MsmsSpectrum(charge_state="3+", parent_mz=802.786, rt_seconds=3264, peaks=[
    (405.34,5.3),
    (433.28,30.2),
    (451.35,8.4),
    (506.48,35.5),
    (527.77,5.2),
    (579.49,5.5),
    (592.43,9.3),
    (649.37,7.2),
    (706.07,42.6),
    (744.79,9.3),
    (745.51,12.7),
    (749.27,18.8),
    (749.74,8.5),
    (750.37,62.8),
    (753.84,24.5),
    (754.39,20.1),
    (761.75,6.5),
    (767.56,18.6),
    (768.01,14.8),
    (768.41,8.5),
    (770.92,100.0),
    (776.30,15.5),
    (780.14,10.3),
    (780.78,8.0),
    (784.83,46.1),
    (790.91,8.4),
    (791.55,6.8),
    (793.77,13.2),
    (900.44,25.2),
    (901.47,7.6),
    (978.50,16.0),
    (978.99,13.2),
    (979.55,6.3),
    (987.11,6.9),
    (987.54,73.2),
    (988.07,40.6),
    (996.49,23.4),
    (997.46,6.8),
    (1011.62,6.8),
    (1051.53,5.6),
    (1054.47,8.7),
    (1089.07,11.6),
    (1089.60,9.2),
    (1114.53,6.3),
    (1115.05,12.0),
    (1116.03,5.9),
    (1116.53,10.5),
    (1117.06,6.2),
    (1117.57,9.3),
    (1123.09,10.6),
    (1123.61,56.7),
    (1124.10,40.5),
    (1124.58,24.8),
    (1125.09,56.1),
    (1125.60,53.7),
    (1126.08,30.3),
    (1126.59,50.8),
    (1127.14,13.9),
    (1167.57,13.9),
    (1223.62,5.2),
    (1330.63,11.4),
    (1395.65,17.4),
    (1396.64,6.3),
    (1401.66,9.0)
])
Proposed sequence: (tmtpro)-QPSYTDLNGDK(tmtpro)QK(tmtpro) (99%)
Elemental formula: C87[13C]21H175N21[15N]6O33; Theoretical neutral mass: 2405.3372 Da; Explained intensity: 21%; Cleavages seen: 7 of 12; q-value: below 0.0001; Observed mass: 2405.336 Da
Peaks accounted for: 987.54 [y12^2]; 706.07 [y7^2]; 506.48 [y3^2]; 996.49 [b6]; 754.39 [y8-H2O^2]; 1395.65 [b10]; 592.43 [y5^2]; 451.35 [y1]; 649.37 [y6^2]; 1011.62 [y3]; 997.46 [b6 iso1]; 1396.64 [b10 iso1]; 579.49 [y2]; 405.34 [a1]; 1223.62 [b8]

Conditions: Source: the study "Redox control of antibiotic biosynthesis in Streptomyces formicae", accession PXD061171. Material from Streptomyces formicae was analysed. The sample: material: whole-cell biomass; medium: SFM agar; time: 5 days growth. Proteins were cut into peptides with trypsin. These are CID spectra acquired on Orbitrap Eclipse. MS2 resolution: low (0.5 m/z tolerance).